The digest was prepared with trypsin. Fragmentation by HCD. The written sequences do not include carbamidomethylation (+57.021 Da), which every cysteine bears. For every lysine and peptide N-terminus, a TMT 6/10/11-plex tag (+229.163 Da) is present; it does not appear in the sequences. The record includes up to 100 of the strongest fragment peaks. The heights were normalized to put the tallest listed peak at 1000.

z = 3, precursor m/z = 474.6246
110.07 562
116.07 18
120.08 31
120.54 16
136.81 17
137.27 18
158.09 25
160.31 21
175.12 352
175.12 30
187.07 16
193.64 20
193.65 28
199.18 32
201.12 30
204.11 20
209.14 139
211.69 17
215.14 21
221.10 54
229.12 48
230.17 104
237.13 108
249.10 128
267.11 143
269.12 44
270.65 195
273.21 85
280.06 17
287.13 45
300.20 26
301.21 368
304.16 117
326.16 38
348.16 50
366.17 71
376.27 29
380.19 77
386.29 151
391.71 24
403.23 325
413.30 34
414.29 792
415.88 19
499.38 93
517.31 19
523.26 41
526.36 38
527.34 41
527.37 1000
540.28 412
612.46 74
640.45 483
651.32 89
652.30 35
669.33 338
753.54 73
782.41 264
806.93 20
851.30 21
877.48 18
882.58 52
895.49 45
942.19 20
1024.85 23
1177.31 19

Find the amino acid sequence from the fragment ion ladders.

Taking the precursor at m/z 474.6246 with its charge of 3+, we get a neutral mass of 1420.852 Da.

Starting from water plus a proton (19.018), the y series reads from the C-terminus:
y1 175.12: +156.10 = R
y2 304.16: +129.04 = E
y3 403.23: +99.07 = V
y4 540.28: +137.05 = H
y5 669.33: +129.05 = E
y6 782.41: +113.08 = L/I
y7 895.49: +113.08 = L/I
From the end of the y ladder to the whole peptide (MH+): 526.37 = a gap, not read here

b ions in order from the N-terminus, measured from a proton (1.007):
b1 301.21: +300.20 = A with the terminal +229.16
b2 414.29: +113.08 = L/I
b3 527.37: +113.08 = L/I
b4 640.45: +113.08 = L/I
b5 753.54: +113.09 = L/I
b6 882.58: +129.04 = E

Result: AILLLEHVER, 1420.860 Da (calculated). Telling L from I takes more than these masses.

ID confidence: confident, 99%
Fragment assignments: 175.12 -> y(1), 304.16 -> y(2), 403.23 -> y(3), 540.28 -> y(4), 270.65 -> y(4)++, 669.33 -> y(5), 782.41 -> y(6), 391.71 -> y(6)++, 895.49 -> y(7), 301.21 -> b(1), 414.29 -> b(2), 527.37 -> b(3), 640.45 -> b(4), 753.54 -> b(5), 882.58 -> b(6), 158.09 -> y(1)-NH3, 287.13 -> y(2)-NH3, 523.26 -> y(4)-NH3, 651.32 -> y(5)-H2O, 652.30 -> y(5)-NH3, 326.16 -> y(5)-H2O++, 877.48 -> y(7)-H2O, 273.21 -> a(1), 386.29 -> a(2), 499.38 -> a(3), 612.46 -> a(4), 201.12 -> VE-CO internal, 209.14 -> HV-CO internal, 229.12 -> VE internal, 237.13 -> HV internal, 249.10 -> EH-H2O internal, 267.11 -> EH internal, 348.16 -> EHV-H2O internal, 366.17 -> EHV internal, 380.19 -> LEH internal, 110.07 -> imm H, 230.17 -> whole tag